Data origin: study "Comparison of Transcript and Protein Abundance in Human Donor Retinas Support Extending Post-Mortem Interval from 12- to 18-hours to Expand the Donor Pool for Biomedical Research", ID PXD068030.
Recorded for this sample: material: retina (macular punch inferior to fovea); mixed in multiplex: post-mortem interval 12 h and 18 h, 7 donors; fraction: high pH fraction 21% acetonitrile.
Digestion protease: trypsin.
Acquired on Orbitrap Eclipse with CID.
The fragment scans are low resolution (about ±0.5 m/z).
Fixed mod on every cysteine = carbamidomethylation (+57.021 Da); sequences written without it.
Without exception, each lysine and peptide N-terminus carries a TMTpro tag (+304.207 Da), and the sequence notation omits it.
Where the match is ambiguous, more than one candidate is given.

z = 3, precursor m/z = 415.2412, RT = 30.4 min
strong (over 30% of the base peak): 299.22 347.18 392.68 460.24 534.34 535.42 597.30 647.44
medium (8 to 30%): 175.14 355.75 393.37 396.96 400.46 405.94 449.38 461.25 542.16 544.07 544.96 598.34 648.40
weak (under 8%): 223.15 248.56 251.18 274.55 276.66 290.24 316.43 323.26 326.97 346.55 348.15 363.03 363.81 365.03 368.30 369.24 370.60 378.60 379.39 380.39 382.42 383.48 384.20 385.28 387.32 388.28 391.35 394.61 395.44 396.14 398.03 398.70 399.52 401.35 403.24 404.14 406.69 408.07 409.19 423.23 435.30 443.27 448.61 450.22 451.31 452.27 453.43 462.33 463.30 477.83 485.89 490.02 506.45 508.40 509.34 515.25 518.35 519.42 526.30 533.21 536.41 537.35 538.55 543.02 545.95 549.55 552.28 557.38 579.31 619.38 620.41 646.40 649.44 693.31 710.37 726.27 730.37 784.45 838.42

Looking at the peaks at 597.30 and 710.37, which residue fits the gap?
They sit 113.07 apart, and that matches leucine or isoleucine (L/I) (residue mass 113.08).

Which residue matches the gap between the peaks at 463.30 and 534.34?
The spacing comes out at 71.04. That corresponds to alanine (A), residue mass 71.04.

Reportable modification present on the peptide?
No, none.

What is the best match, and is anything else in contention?
- TGAIHIGDR, probability 99%

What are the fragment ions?
175.14	y1
347.18	y3
460.24	y4
597.30	y5
299.22	y5²⁺
710.37	y6
355.75	y6²⁺
391.35	y7²⁺
838.42	y8
463.30	b2
534.34	b3
647.44	b4
392.68	b5²⁺
449.38	b6²⁺
477.83	b7²⁺
535.42	b8²⁺
435.30	a2
461.25	y4+i
598.34	y5+i
648.40	b4+i

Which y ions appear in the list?
y1, y3, y4, y5, y6, y7 and y8.

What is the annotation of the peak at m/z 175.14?
That peak, m/z 175.14, is y1: the last residue (R), charge 1+.

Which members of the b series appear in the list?
b2, b3, b4, b5, b6, b7 and b8.

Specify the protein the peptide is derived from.
Glutamate receptor-interacting protein 1 (GRIP1, Q9Y3R0), residues 711 to 719.